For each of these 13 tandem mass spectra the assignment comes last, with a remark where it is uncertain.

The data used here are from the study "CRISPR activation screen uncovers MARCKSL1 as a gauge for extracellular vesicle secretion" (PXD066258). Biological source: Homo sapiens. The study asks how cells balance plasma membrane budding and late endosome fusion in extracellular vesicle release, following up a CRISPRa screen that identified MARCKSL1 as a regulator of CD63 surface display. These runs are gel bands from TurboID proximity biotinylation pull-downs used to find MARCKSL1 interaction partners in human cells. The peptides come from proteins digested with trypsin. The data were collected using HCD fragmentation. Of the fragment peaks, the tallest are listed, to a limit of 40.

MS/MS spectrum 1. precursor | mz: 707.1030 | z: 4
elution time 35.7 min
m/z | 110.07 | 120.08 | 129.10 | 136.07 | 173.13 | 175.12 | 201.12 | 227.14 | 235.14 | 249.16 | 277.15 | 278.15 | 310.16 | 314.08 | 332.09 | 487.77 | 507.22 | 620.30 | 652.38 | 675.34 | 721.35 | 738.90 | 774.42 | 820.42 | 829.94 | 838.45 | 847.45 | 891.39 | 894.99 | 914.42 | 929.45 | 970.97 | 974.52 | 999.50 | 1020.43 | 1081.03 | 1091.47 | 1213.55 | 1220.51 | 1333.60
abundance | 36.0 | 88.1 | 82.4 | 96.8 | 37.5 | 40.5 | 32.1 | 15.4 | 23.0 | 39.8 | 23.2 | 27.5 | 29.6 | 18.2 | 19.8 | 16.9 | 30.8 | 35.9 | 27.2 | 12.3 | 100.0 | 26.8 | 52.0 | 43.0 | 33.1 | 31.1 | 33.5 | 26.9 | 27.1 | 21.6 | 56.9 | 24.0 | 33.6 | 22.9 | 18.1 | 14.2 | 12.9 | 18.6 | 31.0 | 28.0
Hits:
1) FSAHYDAVEAELKSSTVGLVTLNDMK 0.90
Modifications: none; Chemical formula: C124H197N31O42S; Mass error: -4.4 ppm; Matched intensity: 52%
What each peak is: immonium H at 110.07; immonium F at 120.08; y(1)-H2O at 129.10; immonium Y at 136.07; internal TV-CO at 173.13; internal TV at 201.12; y(2) at 278.15; y(4) at 507.22; y(5) at 620.30; y(6) at 721.35; y(7) at 820.42; b(8) at 891.39; b(9) at 1020.43; b(10) at 1091.47; b(11) at 1220.51; b(12) at 1333.60

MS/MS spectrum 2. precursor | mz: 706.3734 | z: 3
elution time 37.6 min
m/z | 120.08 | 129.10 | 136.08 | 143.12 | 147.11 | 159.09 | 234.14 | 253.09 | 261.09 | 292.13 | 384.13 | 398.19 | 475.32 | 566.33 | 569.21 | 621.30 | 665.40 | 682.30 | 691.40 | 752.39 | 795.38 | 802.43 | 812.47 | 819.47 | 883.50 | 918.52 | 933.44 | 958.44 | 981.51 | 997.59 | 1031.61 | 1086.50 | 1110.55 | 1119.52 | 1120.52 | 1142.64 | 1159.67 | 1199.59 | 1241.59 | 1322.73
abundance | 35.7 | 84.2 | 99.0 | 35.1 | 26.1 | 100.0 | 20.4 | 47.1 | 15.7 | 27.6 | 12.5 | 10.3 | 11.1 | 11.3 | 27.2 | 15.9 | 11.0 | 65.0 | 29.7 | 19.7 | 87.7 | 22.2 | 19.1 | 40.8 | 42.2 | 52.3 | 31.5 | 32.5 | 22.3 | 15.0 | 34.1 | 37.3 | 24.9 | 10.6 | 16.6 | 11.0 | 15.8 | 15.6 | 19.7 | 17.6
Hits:
1) DHMGQLLYQLVQSEKLSK 0.99
Modifications: none; Chemical formula: C93H153N25O29S; Mass error: -0.1 ppm; Matched intensity: 62%
What each peak is: y(1)-H2O at 129.10; immonium Y at 136.08; y(1) at 147.11; y(2) at 234.14; b(2) at 253.09; internal YQ at 292.13; b(3) at 384.13; b(7)^2 at 398.19; y(4) at 475.32; b(5) at 569.21; b(6) at 682.30; y(6) at 691.40; b(7) at 795.38; y(7)-NH3 at 802.43; y(8) at 918.52; b(8) at 958.44; y(9) at 1031.61; b(9) at 1086.50; y(10)-NH3 at 1142.64; y(10) at 1159.67; b(10) at 1199.59; y(11) at 1322.73

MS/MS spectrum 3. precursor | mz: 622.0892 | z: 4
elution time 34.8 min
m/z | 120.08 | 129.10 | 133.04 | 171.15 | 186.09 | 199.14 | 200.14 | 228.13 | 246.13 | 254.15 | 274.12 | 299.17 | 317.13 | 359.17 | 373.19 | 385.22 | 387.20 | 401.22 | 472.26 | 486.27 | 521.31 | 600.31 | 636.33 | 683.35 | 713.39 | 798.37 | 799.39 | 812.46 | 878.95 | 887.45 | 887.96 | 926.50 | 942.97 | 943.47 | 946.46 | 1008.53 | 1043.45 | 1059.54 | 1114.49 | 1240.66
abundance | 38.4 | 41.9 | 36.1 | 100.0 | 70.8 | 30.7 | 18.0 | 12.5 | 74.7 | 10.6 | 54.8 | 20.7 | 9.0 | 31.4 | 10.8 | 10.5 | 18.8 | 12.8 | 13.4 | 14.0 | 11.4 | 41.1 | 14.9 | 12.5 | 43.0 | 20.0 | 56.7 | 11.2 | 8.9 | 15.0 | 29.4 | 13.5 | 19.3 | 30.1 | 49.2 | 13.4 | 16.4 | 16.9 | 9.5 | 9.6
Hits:
1) VVC(+57.02)LIQNGSFKEALNVINTHTK 0.90
Modifications: carbamidomethylation on C3; Chemical formula: C109H181N31O33S; Mass error: +4.7 ppm; Matched intensity: 40%
What each peak is: immonium F at 120.08; y(1)-H2O at 129.10; immonium C(cam) at 133.04; a(2) at 171.15; b(2) at 199.14; internal ALN at 299.17; b(3) at 359.17; internal VC(+57.02)L at 373.19; y(3) at 385.22; internal C(+57.02)LI at 387.20; b(4) at 472.26; y(4) at 486.27; y(5) at 600.31; y(7) at 812.46; y(8) at 926.50

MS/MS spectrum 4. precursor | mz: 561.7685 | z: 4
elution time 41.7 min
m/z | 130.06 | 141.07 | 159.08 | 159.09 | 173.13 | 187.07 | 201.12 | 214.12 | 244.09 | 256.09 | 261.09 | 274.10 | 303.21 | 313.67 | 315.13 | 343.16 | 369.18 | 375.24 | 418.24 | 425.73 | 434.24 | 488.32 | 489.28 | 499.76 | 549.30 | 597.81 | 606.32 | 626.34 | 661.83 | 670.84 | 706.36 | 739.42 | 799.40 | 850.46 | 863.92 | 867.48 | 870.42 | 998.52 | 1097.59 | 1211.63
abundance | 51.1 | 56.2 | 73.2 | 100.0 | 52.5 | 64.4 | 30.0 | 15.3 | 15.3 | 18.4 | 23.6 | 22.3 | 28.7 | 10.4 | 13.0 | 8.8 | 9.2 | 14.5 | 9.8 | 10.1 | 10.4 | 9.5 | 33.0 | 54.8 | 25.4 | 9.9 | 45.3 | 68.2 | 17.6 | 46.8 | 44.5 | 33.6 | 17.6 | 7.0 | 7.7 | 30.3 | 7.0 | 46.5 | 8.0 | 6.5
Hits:
1) GESLMEWAENVMQIHADRK 0.99
Modifications: none; Chemical formula: C95H150N28O31S2; Mass error: -0.6 ppm; Matched intensity: 88%
What each peak is: a(2) at 159.08; immonium W at 159.09; internal SL-CO at 173.13; b(2) at 187.07; internal SL at 201.12; internal NV at 214.12; internal EN at 244.09; b(3)-H2O at 256.09; internal ME at 261.09; b(3) at 274.10; y(2) at 303.21; y(5)^2 at 313.67; internal AEN at 315.13; internal ENV at 343.16; b(4)-H2O at 369.18; y(3) at 418.24; y(7)-NH3^2 at 425.73; y(7)^2 at 434.24; y(4) at 489.28; y(8)^2 at 499.76; y(9)^2 at 549.30; y(10)-NH3^2 at 597.81; y(10)^2 at 606.32; y(5) at 626.34; y(11)-H2O^2 at 661.83; y(11)^2 at 670.84; y(12)^2 at 706.36; y(6) at 739.42; y(13)^2 at 799.40; y(7)-NH3 at 850.46; y(14)^2 at 863.92; y(7) at 867.48; y(8) at 998.52; y(9) at 1097.59; y(10) at 1211.63

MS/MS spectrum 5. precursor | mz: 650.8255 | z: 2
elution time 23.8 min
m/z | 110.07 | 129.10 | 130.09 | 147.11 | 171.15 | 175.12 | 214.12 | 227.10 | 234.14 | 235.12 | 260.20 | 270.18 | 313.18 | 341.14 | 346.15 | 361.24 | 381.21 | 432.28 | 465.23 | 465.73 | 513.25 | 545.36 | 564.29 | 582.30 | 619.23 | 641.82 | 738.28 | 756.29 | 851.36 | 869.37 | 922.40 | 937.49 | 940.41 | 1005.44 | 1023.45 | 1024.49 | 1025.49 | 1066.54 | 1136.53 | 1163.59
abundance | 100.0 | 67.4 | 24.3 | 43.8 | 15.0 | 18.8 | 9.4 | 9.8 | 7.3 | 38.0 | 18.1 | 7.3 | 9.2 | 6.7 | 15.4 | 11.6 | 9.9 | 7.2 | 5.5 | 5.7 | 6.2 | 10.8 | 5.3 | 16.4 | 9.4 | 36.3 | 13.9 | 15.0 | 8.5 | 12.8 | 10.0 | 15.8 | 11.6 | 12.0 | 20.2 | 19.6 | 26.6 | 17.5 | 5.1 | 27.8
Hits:
1) HPENYDLATLK 0.99
Modifications: none; Chemical formula: C58H89N15O19; Mass error: -7.3 ppm; Matched intensity: 78%
What each peak is: immonium H at 110.07; y(1)-H2O at 129.10; y(1)-NH3 at 130.09; y(1) at 147.11; internal PE at 227.10; b(2) at 235.12; y(2) at 260.20; internal PEN at 341.14; b(3)-H2O at 346.15; y(3) at 361.24; y(4) at 432.28; y(5) at 545.36; y(10)^2 at 582.30; internal PENYD at 619.23; precursor-H2O^2 at 641.82; b(6)-H2O at 738.28; b(6) at 756.29; b(7)-H2O at 851.36; b(7) at 869.37; b(8)-H2O at 922.40; y(8) at 937.49; b(8) at 940.41; b(9)-H2O at 1023.45; y(9) at 1066.54; b(10)-H2O at 1136.53; y(10) at 1163.59

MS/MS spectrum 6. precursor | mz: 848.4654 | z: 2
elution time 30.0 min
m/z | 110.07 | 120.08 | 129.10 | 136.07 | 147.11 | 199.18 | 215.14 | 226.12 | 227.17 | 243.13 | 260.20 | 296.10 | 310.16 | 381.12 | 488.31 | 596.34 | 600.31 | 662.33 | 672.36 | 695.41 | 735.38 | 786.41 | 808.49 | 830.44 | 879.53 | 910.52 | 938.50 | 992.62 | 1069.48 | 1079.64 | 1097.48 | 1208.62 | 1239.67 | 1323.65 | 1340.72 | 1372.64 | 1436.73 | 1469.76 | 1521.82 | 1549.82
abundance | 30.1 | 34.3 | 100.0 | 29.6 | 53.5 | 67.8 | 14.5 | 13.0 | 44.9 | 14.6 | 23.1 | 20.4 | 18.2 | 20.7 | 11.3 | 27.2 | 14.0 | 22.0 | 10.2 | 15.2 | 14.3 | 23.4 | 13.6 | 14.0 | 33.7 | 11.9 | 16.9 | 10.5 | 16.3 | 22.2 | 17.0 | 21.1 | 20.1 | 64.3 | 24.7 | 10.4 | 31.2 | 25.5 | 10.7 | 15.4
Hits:
1) LLETC(+57.02)SIALVGKYTK 0.99
Modifications: carbamidomethylation on C5; Chemical formula: C76H130N18O23S; Mass error: -6.7 ppm; Matched intensity: 56%
What each peak is: y(1)-H2O at 129.10; immonium Y at 136.07; y(1) at 147.11; a(2) at 199.18; internal LE-CO at 215.14; b(2) at 227.17; internal LE at 243.13; y(5) at 596.34; y(6) at 695.41; y(13)^2 at 735.38; y(7) at 808.49; y(8) at 879.53; y(9) at 992.62; y(10) at 1079.64; y(11) at 1239.67; y(12) at 1340.72; y(13) at 1469.76; a(14) at 1521.82; b(14) at 1549.82
Likely interfering peptide: LLSSDRNPPIDDLIK [z=2] - y(2) at 260.20; y(4) at 488.31; b(6) at 672.36; b(7) at 786.41; y(8) at 910.52; b(11) at 1208.62; b(12) at 1323.65; b(13) at 1436.73

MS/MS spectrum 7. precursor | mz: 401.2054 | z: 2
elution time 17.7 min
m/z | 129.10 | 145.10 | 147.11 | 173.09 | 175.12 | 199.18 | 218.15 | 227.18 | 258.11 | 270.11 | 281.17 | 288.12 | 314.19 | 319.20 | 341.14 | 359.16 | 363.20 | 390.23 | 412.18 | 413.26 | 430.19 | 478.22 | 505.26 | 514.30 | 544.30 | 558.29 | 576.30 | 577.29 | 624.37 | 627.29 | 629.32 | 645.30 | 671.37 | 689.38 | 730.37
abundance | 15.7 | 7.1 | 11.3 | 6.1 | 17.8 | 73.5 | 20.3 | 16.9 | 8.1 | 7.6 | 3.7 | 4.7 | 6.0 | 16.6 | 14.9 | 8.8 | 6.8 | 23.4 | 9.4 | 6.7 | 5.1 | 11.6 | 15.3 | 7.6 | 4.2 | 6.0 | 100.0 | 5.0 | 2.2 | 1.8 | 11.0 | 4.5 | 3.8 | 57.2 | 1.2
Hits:
1) ATDLPER 0.90
Modifications: none; Chemical formula: C33H56N10O13; Mass error: -8.2 ppm; Matched intensity: 12%
What each peak is: a(2) at 145.10; b(2) at 173.09; y(1) at 175.12; b(3)-H2O at 270.11; b(3) at 288.12; y(4) at 514.30; b(6) at 627.29; y(5) at 629.32; y(6) at 730.37

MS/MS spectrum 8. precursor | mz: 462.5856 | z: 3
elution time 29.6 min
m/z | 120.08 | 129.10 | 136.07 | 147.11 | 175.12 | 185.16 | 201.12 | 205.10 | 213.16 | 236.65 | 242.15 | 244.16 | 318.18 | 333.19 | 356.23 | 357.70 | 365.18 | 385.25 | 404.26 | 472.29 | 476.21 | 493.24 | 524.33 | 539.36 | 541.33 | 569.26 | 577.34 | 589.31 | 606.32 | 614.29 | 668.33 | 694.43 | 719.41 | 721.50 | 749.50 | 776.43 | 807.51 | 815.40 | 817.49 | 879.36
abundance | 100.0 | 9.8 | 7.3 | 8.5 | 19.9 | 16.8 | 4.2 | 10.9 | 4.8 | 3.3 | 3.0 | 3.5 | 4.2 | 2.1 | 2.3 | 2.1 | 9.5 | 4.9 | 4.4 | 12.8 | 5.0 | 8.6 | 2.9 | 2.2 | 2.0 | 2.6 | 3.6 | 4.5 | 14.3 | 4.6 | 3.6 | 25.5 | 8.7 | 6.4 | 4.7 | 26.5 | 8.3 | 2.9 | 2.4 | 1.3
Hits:
1) SSGSHLVFVPSLR 0.90
Modifications: none; Chemical formula: C62H100N18O18; Mass error: -8.2 ppm; Matched intensity: 50%
What each peak is: immonium F at 120.08; y(1) at 175.12; internal LV-CO at 185.16; internal SL at 201.12; internal LV at 213.16; y(4)^2 at 236.65; y(4) at 472.29; b(6) at 569.26; b(12)^2 at 606.32; b(7) at 668.33; b(8) at 815.40; y(7) at 817.49

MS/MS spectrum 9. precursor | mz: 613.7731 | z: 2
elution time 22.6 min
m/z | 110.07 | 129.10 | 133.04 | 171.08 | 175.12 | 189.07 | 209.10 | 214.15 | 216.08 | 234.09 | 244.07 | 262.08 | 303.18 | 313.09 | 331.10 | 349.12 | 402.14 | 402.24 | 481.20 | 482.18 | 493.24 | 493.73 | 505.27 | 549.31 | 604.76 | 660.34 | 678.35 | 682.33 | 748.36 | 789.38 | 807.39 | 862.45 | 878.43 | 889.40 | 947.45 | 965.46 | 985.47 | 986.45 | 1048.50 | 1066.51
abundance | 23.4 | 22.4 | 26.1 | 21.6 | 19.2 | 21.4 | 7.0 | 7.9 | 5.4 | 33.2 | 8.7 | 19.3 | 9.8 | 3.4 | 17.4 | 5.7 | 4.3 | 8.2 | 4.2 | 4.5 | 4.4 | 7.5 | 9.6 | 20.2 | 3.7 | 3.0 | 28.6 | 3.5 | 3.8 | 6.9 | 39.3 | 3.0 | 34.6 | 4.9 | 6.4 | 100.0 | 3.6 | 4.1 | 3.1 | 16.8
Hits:
1) C(+57.02)TSAEEFVQR 0.99
Modifications: carbamidomethylation on C1; Chemical formula: C50H79N15O19S; Mass error: -6.6 ppm; Matched intensity: 71%
What each peak is: a(1) at 133.04; y(1) at 175.12; a(2) at 234.09; b(2)-H2O at 244.07; b(2) at 262.08; y(2) at 303.18; b(3)-H2O at 331.10; b(3) at 349.12; b(4)-H2O at 402.14; y(3) at 402.24; y(4) at 549.31; precursor-H2O^2 at 604.76; y(5)-H2O at 660.34; y(5) at 678.35; y(6)-H2O at 789.38; y(6) at 807.39; y(7) at 878.43; y(8)-H2O at 947.45; y(8) at 965.46; y(9)-H2O at 1048.50; y(9) at 1066.51

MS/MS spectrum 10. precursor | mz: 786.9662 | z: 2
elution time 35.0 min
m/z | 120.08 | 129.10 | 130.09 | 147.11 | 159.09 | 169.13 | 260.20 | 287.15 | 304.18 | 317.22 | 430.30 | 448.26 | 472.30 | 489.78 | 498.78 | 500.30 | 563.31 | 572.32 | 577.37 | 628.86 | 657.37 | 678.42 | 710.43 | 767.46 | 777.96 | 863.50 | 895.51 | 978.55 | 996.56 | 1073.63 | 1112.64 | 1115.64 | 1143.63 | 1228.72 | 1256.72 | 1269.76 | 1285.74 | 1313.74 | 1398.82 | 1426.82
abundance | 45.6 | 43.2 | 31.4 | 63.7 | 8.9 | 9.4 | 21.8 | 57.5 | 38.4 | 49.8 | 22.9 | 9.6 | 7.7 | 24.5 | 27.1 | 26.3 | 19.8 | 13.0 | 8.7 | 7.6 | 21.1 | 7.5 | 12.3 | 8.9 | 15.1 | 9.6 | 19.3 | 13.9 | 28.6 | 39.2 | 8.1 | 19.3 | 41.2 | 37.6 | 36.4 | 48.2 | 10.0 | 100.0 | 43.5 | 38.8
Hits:
1) FRPVPLGQTFLGIK 0.99
Modifications: none; Chemical formula: C76H121N19O17; Mass error: -0.6 ppm; Matched intensity: 98%
What each peak is: immonium F at 120.08; y(1)-H2O at 129.10; y(1)-NH3 at 130.09; y(1) at 147.11; y(2) at 260.20; b(2)-NH3 at 287.15; b(2) at 304.18; y(3) at 317.22; y(4) at 430.30; b(8)^2 at 448.26; a(4) at 472.30; b(9)-H2O^2 at 489.78; b(9)^2 at 498.78; b(4) at 500.30; b(10)-H2O^2 at 563.31; b(10)^2 at 572.32; y(5) at 577.37; b(11)^2 at 628.86; b(12)^2 at 657.37; y(6) at 678.42; b(6) at 710.43; b(7) at 767.46; precursor-H2O^2 at 777.96; y(8) at 863.50; b(8) at 895.51; b(9)-H2O at 978.55; b(9) at 996.56; y(10) at 1073.63; a(10) at 1115.64; b(10) at 1143.63; a(11) at 1228.72; b(11) at 1256.72; y(12) at 1269.76; a(12) at 1285.74; b(12) at 1313.74; a(13) at 1398.82; b(13) at 1426.82

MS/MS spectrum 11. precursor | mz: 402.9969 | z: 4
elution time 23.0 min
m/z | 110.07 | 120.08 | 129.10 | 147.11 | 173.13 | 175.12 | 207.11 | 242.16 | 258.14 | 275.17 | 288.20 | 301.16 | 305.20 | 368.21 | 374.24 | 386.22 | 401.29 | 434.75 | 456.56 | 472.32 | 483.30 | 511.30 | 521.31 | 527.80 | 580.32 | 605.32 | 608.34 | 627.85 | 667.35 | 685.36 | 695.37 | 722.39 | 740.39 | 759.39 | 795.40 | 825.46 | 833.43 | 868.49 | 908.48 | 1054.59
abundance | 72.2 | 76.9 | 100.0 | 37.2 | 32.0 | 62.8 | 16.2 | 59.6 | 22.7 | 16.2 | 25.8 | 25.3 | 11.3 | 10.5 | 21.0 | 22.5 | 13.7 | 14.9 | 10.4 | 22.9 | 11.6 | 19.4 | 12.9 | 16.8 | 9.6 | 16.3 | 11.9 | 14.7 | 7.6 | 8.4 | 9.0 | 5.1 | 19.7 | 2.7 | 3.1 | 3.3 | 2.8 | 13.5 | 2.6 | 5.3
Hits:
1) KIITVSVKEDVHLK 0.90
Modifications: none; Chemical formula: C73H129N19O21; Mass error: -1.6 ppm; Matched intensity: 34%
What each peak is: immonium H at 110.07; y(1)-H2O at 129.10; y(1) at 147.11; y(7)^2 at 434.75; y(9)^2 at 527.80; y(11)^2 at 627.85; y(6) at 740.39; y(7) at 868.49; y(9) at 1054.59

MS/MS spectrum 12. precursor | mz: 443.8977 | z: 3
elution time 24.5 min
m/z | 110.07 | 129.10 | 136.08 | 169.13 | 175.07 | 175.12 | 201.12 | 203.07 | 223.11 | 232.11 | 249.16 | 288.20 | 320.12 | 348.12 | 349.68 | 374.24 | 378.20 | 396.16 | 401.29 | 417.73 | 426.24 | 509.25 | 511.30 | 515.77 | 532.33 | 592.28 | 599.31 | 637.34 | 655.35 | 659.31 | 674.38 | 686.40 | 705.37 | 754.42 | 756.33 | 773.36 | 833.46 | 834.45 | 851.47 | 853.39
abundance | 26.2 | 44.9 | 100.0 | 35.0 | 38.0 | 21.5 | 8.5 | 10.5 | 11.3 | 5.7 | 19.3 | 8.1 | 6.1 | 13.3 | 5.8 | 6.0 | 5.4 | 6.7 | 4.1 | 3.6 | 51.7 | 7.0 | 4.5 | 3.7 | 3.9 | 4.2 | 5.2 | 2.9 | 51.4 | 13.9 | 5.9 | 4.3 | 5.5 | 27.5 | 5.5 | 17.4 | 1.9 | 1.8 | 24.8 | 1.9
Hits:
1) DSYLPVGSHNLK 0.99
Modifications: none; Chemical formula: C59H92N16O19; Mass error: -0.9 ppm; Matched intensity: 68%
What each peak is: immonium H at 110.07; y(1)-H2O at 129.10; immonium Y at 136.08; a(2) at 175.07; b(2) at 203.07; b(3)-H2O at 348.12; y(3) at 374.24; internal GSHN at 396.16; y(8)-NH3^2 at 417.73; y(8)^2 at 426.24; y(4) at 511.30; internal PVGSHN at 592.28; y(11)-NH3^2 at 599.31; y(6)-H2O at 637.34; y(6) at 655.35; y(7) at 754.42; y(8)-H2O at 833.46; y(8)-NH3 at 834.45; y(8) at 851.47

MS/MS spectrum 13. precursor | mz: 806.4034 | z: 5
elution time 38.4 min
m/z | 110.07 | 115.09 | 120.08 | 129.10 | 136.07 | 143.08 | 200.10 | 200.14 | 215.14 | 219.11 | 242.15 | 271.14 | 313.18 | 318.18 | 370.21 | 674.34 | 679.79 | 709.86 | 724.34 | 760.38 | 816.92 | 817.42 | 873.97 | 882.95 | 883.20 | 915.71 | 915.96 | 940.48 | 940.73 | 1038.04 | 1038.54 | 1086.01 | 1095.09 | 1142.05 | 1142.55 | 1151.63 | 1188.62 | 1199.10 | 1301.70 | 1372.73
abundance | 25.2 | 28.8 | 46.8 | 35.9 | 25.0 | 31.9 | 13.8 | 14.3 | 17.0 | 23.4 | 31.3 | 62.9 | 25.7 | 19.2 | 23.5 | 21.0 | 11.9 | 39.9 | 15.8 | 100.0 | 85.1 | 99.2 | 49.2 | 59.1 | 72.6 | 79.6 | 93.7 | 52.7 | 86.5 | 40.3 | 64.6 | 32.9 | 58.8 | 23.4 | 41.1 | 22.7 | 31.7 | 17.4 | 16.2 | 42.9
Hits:
1) AAQVMGPPDRC(+57.02)QHAAHIISELILTAQERDGFGGLAAAR 0.60
What each peak is: immonium H at 110.07; a(2) at 115.09; immonium F at 120.08; b(2) at 143.08; internal GLA at 242.15; b(3) at 271.14; internal GLAA at 313.18; b(4) at 370.21; y(13)^2 at 674.34; y(14)^2 at 709.86; y(15)^2 at 760.38; y(16)^2 at 816.92; y(16)^2 13C at 817.42; y(20)^2 at 1038.04; y(20)^2 13C at 1038.54; b(21)^2 at 1142.05; b(21)^2 13C at 1142.55